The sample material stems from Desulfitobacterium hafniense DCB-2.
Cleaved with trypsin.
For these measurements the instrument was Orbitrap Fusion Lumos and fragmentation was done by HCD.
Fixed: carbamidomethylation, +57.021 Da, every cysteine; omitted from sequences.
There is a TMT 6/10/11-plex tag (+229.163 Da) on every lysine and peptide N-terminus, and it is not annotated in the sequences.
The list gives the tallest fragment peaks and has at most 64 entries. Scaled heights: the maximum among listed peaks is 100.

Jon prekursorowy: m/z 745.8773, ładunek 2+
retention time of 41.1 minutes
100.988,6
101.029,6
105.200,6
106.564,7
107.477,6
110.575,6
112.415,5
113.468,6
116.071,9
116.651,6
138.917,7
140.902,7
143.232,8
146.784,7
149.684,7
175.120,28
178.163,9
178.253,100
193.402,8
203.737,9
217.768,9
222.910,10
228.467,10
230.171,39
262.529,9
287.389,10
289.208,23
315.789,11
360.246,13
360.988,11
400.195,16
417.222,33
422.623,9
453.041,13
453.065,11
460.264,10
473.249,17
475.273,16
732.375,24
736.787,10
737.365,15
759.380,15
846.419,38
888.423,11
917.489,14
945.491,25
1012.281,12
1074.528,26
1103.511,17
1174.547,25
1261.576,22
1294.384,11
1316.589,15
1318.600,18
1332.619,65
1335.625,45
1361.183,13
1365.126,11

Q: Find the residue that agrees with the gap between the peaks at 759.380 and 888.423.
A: The gap amounts to 129.043; the matching residue is glutamate (E) at residue mass 129.043.

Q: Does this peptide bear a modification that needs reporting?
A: No reportable modification.

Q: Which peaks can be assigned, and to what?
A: 175.120 y1; 417.222 y3; 759.380 y6; 888.423 y7; 1103.511 y9; 1174.547 y10; 475.273 b3; 732.375 b5; 846.419 b6; 945.491 b7; 1074.528 b8; 400.195 y3-NH3; 289.208 a1; 360.246 a2; 917.489 a7; 737.365 parent-NH3++; 230.171 intact tag

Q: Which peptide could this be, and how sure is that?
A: SASQENVEQNR (confidence 99%)

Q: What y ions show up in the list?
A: y1, y3, y6, y7, y9 and y10.

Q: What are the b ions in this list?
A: b3, b5, b6, b7 and b8.

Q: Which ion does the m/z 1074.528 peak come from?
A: The peak at m/z 1074.528 comes from b8, that is, the first 8 residues (SASQENVE), charge 1+.

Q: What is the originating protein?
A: Aminotransferase class I and II (Dhaf_3098, B8G060), residues 283 to 293.